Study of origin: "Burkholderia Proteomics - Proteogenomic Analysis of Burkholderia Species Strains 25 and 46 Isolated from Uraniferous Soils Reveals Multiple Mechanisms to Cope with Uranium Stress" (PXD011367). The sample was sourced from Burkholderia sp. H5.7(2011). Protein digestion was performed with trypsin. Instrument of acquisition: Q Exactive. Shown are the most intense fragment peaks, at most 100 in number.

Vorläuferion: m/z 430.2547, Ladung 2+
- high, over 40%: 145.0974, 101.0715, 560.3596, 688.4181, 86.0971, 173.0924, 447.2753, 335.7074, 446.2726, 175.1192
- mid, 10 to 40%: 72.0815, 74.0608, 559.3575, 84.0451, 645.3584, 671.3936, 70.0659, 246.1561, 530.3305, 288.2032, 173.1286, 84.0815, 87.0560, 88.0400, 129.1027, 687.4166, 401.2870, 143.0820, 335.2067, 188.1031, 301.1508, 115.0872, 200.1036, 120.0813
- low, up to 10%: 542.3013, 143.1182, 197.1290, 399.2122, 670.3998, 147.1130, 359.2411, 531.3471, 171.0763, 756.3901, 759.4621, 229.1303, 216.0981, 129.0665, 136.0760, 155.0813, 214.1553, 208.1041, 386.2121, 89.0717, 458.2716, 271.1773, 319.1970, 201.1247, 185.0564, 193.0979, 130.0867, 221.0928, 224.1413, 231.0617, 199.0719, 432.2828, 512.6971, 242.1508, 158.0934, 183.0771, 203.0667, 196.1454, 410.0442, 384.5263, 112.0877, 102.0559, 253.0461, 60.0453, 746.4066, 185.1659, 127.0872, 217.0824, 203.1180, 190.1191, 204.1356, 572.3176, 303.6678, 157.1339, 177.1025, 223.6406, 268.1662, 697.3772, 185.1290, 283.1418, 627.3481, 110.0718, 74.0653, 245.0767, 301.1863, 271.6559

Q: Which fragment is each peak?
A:
175.1192: y1 +R
246.1561: y2 +A
359.2411: y3 +I
446.2726: y4 +S
223.6406: y4++
559.3575: y5 +L
687.4166: y6 +Q
173.0924: b2 +TA
301.1508: b3 +Q
158.0934: y1-NH3
229.1303: y2-NH3
271.1773: y5-H2O++
335.2067: y6-H2O++
155.0813: b2-H2O
283.1418: b3-H2O
74.0608: a1
145.0974: a2
60.0453: imm(S)
84.0451: imm(Q-NH3)
86.0971: imm(L/I)
101.0715: imm(Q)
112.0877: imm(R-NH3)

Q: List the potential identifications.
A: TAQLSIAR - firm

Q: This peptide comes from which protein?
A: SDR family NAD(P)-dependent oxidoreductase (E3D37_32330, A0AAP4RFS9, Burkholderia cepacia), residues 159 to 166; number of other genes with the same peptide: 19.